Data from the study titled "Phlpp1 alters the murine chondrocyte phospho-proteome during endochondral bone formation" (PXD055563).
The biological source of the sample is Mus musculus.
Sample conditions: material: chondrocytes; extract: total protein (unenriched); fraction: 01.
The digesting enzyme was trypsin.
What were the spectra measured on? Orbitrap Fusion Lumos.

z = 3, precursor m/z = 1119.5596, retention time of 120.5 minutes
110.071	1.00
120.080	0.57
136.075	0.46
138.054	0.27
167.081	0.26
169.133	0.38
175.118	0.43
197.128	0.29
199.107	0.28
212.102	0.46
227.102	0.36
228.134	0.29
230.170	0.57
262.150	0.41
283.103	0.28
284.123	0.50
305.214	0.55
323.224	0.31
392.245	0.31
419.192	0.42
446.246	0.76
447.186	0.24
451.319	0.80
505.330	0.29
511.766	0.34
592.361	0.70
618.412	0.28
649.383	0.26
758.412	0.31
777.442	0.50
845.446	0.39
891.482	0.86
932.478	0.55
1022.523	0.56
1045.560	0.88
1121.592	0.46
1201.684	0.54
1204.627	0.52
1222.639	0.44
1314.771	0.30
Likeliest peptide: [TMTpro]-SSIGQNMVTIVQSNGNLDPVESPEGYVAF
Assignment confidence: 0.90
Chemical formula: C140[13C]7H231N35[15N]2O50S; Calculated monoisotopic mass: 3355.6567 Da; Precursor error: +0.1 ppm; Share of listed intensity explained: 38%; Source protein: Transferrin receptor protein 1 (Tfrc, Q62351); Protein positions: 196-224; Taxon: Mus musculus; Peptide ends: one end was not made by the enzyme
Assigned peaks: 120.08: immonium F, 136.08: immonium Y, 284.12: int(PEG), 305.21: tag ion, 392.25: b1+, 447.19: int(PEGY), 592.36: b3+, 649.38: b4+, 777.44: b5+, 891.48: b6+, 1022.52: b7+, 1121.59: b8+, 1204.63: b9-H2O+, 1222.64: b9+